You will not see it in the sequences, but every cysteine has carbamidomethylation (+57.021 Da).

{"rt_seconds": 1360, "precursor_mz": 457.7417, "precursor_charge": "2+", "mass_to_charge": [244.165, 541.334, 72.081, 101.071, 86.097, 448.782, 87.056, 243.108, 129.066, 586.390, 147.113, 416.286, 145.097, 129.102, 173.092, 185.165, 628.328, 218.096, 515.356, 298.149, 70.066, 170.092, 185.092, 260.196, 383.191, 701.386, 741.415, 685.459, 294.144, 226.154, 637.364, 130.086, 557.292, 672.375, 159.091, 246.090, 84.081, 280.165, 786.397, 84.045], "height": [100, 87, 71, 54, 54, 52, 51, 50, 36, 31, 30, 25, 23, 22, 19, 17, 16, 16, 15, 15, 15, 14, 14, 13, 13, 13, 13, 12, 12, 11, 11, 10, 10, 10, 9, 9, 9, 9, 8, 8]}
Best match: GANMPSIPK, probability 99%
Mods: none
Molecular formula: C39H67N11O12S
Explained intensity: 57%
Organism: Nezara viridula
Measured neutral mass: 913.469 Da
Stretches of unproven order: G1-A2, P5-I7
Identified fragments:
* 147.113 = y1
* 244.165 = y2
* 541.334 = y5
* 672.375 = y6
* 129.066 = b2
* 243.108 = b3
* 129.102 = y1-H2O
* 130.086 = y1-NH3
* 226.154 = y2-H2O
* 101.071 = a2
* 185.092 = internal-PS
* 218.096 = internal-NM-CO
* 246.090 = internal-NM
* 70.066 = imm. P
* 84.081 = imm. K-NH3
* 86.097 = imm. L/I
* 87.056 = imm. N

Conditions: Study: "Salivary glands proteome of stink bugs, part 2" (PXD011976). Origin (species): Nezara viridula. The sample: material: salivary glands; sex and stage: mature female; extract: soluble protein extract, trypsin digest. Digestion of the proteins employed trypsin. Data were collected on Q Exactive Plus.